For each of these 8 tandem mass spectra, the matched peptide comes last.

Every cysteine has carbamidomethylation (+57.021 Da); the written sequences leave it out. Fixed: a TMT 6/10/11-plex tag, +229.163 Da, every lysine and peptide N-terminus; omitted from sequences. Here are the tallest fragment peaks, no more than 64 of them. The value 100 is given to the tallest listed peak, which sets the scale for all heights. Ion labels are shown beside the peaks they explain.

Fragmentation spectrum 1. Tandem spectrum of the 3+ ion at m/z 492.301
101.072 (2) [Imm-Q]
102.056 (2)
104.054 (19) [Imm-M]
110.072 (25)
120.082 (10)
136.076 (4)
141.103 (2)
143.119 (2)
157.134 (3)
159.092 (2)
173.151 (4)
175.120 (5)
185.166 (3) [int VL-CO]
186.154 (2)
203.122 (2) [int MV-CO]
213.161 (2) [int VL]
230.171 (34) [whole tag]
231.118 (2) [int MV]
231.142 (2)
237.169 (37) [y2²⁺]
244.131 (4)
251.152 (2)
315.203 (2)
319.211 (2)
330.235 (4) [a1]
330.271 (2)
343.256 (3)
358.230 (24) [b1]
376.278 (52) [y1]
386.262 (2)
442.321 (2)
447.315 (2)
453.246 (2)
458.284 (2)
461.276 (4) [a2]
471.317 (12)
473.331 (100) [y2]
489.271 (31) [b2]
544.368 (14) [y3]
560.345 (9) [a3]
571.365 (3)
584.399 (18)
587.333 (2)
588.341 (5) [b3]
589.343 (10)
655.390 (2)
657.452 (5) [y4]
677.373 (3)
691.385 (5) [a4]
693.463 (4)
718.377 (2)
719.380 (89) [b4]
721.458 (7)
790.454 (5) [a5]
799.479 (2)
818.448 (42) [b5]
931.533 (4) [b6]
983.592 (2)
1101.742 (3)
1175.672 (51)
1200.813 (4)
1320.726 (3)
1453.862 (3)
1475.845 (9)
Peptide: QMVMVLAPK - 99%
Modifications: only the fixed ones | Observed mass: 1473.881 Da

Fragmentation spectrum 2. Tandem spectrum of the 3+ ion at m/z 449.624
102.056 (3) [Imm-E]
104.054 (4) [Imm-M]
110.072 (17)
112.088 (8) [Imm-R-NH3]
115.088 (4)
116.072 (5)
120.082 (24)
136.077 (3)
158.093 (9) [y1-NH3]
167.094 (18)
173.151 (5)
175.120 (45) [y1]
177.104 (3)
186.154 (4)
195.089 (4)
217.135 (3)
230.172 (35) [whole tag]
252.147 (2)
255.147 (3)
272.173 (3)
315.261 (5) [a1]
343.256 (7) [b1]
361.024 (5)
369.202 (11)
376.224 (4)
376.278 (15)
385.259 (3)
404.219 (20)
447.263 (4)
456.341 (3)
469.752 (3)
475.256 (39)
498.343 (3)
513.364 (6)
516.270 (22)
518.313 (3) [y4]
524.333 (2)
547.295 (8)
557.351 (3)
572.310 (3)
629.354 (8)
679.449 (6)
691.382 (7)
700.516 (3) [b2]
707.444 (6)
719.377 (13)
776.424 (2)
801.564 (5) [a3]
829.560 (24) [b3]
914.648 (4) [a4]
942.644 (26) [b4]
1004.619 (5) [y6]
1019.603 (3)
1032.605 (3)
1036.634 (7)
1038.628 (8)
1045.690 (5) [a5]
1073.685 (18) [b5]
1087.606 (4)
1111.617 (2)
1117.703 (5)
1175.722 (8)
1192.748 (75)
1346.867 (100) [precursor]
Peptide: IKELMVR - 99%
Modifications: only the fixed ones | Observed mass: 1345.850 Da

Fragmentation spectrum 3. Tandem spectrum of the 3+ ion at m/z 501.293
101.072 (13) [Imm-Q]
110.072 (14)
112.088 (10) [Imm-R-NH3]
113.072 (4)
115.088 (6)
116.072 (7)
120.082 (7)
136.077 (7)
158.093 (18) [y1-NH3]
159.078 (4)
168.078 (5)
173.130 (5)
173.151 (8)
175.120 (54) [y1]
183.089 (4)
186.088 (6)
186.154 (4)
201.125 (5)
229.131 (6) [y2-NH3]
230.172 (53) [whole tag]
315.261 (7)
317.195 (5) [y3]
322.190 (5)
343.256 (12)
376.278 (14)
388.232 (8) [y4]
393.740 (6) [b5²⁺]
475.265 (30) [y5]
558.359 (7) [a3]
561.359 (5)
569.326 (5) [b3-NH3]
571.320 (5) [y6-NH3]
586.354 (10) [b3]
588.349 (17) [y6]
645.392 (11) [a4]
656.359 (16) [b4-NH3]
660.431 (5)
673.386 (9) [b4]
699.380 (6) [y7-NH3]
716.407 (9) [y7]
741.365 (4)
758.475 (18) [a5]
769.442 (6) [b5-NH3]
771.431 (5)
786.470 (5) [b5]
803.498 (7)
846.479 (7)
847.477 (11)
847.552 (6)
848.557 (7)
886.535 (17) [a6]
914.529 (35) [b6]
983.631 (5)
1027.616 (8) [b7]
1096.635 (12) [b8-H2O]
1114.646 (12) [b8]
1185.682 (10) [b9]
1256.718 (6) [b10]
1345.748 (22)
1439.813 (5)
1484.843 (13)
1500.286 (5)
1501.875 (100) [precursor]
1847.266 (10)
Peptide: RAESLQLSAAAR - 99%
Modifications: only the fixed ones | Observed mass: 1500.857 Da

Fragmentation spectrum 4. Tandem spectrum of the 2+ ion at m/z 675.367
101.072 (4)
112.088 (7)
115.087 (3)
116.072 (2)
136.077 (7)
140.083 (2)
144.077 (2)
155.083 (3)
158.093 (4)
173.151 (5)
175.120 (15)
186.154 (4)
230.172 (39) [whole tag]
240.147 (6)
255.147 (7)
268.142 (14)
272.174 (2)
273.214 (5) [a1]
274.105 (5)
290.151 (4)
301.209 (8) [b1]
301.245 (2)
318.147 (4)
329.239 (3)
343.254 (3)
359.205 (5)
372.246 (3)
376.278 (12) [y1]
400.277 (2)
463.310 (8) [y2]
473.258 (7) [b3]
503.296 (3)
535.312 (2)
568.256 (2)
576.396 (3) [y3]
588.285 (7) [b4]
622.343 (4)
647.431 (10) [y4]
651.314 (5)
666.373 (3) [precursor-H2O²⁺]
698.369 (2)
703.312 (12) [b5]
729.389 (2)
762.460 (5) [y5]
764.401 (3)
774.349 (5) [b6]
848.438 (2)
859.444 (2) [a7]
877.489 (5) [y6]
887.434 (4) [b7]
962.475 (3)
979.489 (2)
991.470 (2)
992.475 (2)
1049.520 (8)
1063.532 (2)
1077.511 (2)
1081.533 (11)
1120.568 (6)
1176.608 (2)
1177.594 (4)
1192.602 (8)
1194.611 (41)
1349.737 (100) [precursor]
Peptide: AGDDDALSK - 99%
Modifications: only the fixed ones | Observed mass: 1348.719 Da

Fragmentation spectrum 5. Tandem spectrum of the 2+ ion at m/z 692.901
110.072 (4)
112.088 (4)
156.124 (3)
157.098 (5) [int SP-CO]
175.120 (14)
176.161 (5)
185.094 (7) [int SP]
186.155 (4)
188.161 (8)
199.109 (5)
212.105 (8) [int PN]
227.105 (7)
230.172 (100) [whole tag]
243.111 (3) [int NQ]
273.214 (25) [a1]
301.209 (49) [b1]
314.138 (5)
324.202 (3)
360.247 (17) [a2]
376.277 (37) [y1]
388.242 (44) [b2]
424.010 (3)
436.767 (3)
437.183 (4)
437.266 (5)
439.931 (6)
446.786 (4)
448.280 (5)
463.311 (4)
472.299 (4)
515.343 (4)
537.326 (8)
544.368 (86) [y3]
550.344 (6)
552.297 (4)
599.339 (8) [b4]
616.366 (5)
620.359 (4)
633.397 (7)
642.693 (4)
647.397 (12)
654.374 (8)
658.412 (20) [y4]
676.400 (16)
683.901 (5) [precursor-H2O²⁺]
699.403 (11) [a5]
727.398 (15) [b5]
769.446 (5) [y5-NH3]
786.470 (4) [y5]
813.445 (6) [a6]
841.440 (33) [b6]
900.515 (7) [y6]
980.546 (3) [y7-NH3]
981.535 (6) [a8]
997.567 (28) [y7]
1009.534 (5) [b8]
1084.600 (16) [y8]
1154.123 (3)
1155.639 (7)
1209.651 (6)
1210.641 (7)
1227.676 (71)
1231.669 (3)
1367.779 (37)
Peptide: ASPNQNPAK - 99%
Modifications: only the fixed ones | Observed mass: 1383.787 Da

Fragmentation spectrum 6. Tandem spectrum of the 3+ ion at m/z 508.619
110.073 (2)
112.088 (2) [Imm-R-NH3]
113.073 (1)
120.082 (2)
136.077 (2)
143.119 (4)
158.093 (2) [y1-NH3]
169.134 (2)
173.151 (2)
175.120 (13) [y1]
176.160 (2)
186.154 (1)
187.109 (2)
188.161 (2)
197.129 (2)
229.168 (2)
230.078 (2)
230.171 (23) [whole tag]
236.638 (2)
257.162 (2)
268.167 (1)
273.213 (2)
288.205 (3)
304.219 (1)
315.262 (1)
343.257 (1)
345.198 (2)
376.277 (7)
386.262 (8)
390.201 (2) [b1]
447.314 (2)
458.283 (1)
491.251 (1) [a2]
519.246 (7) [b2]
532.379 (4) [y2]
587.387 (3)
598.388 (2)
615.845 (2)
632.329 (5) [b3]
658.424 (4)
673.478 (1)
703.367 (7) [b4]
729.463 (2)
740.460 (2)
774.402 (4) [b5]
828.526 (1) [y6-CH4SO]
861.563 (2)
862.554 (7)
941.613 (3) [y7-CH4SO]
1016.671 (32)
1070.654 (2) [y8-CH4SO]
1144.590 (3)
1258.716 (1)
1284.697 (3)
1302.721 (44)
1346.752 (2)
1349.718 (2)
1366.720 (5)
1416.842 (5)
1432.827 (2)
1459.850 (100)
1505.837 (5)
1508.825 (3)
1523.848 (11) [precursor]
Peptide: CELAAAM[+15.9949]KR - 90%
Modifications: oxidation on M7 | Observed mass: 1522.835 Da

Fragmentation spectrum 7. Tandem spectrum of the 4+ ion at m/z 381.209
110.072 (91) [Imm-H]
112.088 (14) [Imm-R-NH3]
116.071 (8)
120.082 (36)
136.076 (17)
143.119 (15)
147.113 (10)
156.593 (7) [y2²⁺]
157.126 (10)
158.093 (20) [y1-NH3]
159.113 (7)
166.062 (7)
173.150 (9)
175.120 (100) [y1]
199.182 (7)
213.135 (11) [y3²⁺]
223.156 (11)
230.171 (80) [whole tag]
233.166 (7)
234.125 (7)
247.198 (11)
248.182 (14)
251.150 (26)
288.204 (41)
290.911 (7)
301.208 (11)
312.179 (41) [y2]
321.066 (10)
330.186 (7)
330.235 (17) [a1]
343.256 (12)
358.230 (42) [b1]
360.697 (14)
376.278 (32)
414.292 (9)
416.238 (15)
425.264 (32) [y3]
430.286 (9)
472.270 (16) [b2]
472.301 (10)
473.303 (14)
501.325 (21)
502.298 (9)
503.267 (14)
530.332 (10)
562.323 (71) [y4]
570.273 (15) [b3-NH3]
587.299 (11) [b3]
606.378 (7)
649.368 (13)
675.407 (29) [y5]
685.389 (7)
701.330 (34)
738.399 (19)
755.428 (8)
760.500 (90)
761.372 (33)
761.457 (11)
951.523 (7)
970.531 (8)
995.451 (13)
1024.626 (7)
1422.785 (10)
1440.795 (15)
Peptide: QNDM[+15.9949]ILHLHR - 99%
Modifications: oxidation on M4 | Observed mass: 1520.807 Da

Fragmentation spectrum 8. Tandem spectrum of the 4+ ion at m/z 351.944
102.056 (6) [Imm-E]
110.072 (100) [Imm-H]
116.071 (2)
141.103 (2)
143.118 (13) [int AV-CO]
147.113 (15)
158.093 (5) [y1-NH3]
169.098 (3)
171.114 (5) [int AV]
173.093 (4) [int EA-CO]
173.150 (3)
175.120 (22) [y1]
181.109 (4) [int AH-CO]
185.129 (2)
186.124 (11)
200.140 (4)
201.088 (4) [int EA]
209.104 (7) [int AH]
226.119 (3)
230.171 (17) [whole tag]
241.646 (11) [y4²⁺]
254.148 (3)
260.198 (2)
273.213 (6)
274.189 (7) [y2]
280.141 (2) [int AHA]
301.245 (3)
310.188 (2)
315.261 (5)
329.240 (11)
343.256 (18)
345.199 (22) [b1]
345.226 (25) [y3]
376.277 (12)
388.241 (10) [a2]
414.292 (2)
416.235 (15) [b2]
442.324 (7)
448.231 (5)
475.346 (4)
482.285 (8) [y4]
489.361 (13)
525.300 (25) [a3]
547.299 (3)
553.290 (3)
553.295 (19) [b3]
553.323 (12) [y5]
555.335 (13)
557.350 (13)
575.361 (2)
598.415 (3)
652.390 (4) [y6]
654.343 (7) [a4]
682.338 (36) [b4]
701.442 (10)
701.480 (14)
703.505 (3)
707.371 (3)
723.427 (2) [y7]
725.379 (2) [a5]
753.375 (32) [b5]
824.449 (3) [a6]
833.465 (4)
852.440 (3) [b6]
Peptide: DAHEAVAHAVR - 99%
Modifications: only the fixed ones | Observed mass: 1403.747 Da

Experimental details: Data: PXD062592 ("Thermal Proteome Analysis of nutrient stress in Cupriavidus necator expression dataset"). The sample is from Cupriavidus necator H16. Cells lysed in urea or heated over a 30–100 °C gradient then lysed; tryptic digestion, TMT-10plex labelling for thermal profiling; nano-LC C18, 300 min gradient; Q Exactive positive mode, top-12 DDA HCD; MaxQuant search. Proteins were cut into peptides with trypsin. Instrument = Q Exactive. These are deconvoluted peaks, so an ion of higher charge, the precursor included, can appear at its 1+ m/z.